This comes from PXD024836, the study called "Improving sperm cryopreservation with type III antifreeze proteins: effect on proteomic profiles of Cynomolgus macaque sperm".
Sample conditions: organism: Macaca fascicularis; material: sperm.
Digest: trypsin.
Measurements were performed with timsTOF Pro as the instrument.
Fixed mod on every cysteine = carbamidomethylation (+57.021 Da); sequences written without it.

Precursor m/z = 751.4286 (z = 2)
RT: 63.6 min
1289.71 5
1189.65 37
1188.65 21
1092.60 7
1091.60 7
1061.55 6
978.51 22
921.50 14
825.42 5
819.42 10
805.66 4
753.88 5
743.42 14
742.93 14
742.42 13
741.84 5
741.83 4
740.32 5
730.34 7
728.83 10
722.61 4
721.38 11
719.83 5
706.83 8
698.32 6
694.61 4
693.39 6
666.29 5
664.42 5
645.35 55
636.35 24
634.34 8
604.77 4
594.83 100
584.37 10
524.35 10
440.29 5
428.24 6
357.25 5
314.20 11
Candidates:
* VLTPLGSLSWTTVK (0.90)
Mods: none
Chemical formula: C70H116N16O20
Calculated mass: 1500.8552 Da
Precursor mass error: -8.3 ppm
Explained intensity: 68%
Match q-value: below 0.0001
Measured neutral mass: 1500.843 Da
Specificity: one end was not made by the enzyme
Order taken from the database: V1-L2, S7-L8, W10-K14
What each peak is:
y11 2+ 594.83
y12 2+ 645.35
y12-H2O 2+ 636.35
y9 978.51
y11 1188.65
p-NH3 2+ isotope 743.42
y8 921.50
p-NH3 2+ 742.93
p-H2O 2+ 742.42
b3 314.20
y6 721.38
b5 524.35
y5 634.34
y10 isotope 1092.60
y10 1091.60
y13-NH3 2+ 693.39
y12 1289.71